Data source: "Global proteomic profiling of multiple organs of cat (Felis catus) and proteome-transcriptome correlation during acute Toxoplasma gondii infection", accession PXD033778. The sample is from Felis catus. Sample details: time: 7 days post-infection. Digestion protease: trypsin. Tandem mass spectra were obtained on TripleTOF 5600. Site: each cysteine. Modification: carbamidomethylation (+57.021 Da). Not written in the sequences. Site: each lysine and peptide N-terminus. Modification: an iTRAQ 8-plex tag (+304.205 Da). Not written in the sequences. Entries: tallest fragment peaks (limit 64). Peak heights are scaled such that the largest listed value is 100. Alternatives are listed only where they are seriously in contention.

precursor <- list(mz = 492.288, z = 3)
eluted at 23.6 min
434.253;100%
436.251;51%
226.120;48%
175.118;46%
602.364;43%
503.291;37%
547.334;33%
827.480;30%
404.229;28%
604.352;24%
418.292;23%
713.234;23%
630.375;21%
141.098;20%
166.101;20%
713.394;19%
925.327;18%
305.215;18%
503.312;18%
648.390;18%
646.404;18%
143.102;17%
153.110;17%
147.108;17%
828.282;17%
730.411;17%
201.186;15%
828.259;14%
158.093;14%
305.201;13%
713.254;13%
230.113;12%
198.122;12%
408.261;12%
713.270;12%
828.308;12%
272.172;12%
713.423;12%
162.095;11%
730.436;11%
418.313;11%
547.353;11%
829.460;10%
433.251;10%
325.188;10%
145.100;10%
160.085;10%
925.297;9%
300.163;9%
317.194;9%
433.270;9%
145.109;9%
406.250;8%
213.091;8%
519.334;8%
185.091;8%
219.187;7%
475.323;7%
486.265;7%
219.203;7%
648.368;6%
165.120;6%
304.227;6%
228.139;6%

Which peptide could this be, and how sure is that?
LIDPQTQVTR (prob. 0.99)

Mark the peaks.
ion	m/z
y1	175.118
y4	503.291
y5	604.352
y7	829.460
b1	418.292
b3	646.404
y1-NH3	158.093
y4-NH3	486.265

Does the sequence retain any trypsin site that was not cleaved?
No missed cleavages.

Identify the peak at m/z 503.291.
The ion at m/z 503.291 is y4, corresponding to the last 4 residues (QVTR), charge 1+.

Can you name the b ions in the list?
b1 and b3.